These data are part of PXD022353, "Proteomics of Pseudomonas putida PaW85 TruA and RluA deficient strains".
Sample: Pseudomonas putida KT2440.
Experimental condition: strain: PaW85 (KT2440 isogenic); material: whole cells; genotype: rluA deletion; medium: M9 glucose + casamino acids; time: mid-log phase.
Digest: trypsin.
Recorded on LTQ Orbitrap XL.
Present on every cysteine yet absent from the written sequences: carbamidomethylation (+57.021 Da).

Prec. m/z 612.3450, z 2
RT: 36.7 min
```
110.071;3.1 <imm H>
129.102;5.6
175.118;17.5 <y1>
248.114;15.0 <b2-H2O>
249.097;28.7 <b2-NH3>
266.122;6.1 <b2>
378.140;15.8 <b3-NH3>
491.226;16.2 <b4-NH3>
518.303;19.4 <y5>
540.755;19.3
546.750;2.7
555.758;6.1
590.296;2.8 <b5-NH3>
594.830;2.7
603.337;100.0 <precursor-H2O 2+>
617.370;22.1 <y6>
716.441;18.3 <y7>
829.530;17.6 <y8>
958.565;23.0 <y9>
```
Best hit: QHELVVGASKR
Confidence in the match: 99%
Mods: none; Chemical formula: C52H90N18O16; Calculated mass: 1222.6782 Da; Precursor error: -2.3 ppm; Explained intensity: 89%; Bond coverage: 6 of 10; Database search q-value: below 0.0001; Protein match: Outer membrane ferripyoverdine receptor FpvA, TonB-dependent (fpvA, Q88F81); Residues: 458-468; Precursor neutral mass: 1222.675 Da; Order not fixed by the main ion series: Q1-H2, G7-K10